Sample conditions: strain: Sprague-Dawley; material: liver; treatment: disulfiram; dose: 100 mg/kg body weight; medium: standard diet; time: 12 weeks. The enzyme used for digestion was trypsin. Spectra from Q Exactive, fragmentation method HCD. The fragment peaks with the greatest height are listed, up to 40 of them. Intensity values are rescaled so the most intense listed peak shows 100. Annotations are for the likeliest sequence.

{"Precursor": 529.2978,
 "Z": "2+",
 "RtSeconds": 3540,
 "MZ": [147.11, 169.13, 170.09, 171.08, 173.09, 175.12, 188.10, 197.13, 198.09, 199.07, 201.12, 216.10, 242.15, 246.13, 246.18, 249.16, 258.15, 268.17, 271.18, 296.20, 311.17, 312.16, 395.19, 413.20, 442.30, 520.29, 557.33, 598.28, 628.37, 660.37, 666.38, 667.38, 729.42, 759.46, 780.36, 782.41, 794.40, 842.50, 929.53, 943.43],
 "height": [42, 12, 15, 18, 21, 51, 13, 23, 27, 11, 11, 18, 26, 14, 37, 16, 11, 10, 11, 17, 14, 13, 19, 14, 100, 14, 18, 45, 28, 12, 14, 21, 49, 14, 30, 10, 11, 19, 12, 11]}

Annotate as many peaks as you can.
442.30 -> y4; 729.42 -> y7; 598.28 -> b6-H2O; 147.11 -> y1; 246.18 -> y2; 628.37 -> y6; 198.09 -> b2-H2O; 197.13 -> internal PV; 173.09 -> internal TA; 842.50 -> y8; 216.10 -> b2; 557.33 -> y5; 296.20 -> internal PVV; 413.20 -> b4-NH3; 311.17 -> b3-H2O; 520.29 -> prec-H2O^2; 188.10 -> a2; 312.16 -> b3-NH3; 169.13 -> internal PV-CO; 929.53 -> y9; 794.40 -> b8-H2O; 199.07 -> b2-NH3; 201.12 -> internal SL

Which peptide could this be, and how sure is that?
QSLTADPVVK
Assignment confidence: very high